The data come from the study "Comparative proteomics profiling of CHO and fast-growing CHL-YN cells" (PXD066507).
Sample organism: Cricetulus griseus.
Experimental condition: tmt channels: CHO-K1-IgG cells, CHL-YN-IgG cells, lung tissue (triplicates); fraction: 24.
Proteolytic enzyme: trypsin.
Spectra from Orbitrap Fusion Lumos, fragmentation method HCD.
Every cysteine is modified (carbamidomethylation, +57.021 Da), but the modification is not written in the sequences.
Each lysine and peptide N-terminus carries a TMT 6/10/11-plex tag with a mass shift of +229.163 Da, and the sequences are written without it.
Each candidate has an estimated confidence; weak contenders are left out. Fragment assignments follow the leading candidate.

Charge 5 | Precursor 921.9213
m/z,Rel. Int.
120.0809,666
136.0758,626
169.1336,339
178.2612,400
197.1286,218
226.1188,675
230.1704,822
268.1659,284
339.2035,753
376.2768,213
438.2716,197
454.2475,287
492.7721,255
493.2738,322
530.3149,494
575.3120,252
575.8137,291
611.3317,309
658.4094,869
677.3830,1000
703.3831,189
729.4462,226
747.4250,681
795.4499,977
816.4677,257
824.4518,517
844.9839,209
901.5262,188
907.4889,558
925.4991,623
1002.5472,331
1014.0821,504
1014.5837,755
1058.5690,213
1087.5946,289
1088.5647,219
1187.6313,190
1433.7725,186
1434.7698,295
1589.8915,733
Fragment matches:
y9	1589.8915
y9 2+	795.4499
y10 2+	844.9839
y11 2+	901.5262
y13 2+	1014.0821
b4	530.3149
b5	677.3830
b6	824.4518
b7	925.4991
b8	1088.5647
b9	1187.6313
b7-H2O	907.4889
internal PV-CO	169.1336
internal PV	197.1286
internal PQ	226.1188
internal PQL	339.2035
internal VPQL	438.2716
immonium F	120.0809
immonium Y	136.0758
whole tag	230.1704
y13 2+ M+1	1014.5837
Suggested sequence: AASAFFTYVSLNQEGKPLPVPQLVPETEDEKKR
Confidence: 90%
Modified residues: only the fixed ones
Formula: C199[13C]16H342N46[15N]4O60
Calculated monoisotopic mass: 4604.5666 Da
Precursor mass error: +0.8 ppm
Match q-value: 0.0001
Protein: Cytosolic acyl coenzyme A thioester hydrolase (Acot7, A0A8C2LKR1)
Taxon: Cricetulus griseus
Order taken from the database: A1-A4, S10-V20, P21-Q22, P25-R33